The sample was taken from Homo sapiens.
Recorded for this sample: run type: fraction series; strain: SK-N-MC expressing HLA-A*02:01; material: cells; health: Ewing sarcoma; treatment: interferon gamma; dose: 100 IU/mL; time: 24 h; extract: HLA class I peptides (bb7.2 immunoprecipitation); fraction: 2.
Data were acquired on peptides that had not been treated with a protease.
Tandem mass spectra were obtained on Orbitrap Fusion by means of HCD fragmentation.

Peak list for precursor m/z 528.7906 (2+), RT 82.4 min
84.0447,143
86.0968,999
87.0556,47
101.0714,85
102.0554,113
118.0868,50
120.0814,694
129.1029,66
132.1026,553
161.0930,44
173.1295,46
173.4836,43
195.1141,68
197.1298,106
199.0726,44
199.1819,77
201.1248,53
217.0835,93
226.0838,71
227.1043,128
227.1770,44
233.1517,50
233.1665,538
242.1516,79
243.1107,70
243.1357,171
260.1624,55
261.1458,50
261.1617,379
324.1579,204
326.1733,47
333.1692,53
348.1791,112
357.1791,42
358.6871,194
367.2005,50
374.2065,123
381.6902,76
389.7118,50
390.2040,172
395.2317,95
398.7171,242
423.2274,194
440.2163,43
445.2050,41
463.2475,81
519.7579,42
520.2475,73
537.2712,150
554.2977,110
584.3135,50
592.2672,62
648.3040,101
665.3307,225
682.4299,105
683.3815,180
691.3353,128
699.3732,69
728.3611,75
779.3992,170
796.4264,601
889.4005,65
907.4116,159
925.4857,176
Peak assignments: 86.0968 is immonium L/I | 120.0814 is immonium F | 796.4264 is y7 | 132.1026 is y1 | 233.1665 is a2 | 261.1617 is b2 | 665.3307 is int. PPEVNQ | 324.1579 is int. PPE | 423.2274 is int. PPEV | 683.3815 is b6 | 925.4857 is b8 | 243.1357 is y2-NH3 | 779.3992 is y7-NH3 | 537.2712 is int. PPEVN | 84.0447 is immonium E-H2O | 227.1043 is int. PE | 374.2065 is y3 | 102.0554 is immonium E | 101.0714 is immonium Q | 242.1516 is y2-H2O | 243.1107 is int. NQ | 699.3732 is y6 | 195.1141 is int. PP | 260.1624 is y2 | 584.3135 is b5 | 326.1733 is int. PEV | 87.0556 is immonium N | 440.2163 is int. PEVN | 357.1791 is y3-NH3
Assignment: FLPPEVNQL (99%)
Modifications: none
Theoretical neutral mass: 1055.5651 Da
Cleavages seen: 6 of 8
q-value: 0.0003
Protein: Zinc finger protein 518A (ZNF518A, Q6AHZ1)
Species: Homo sapiens
Precursor neutral mass: 1055.567 Da
Order taken from the database: F1-L2, P4-E5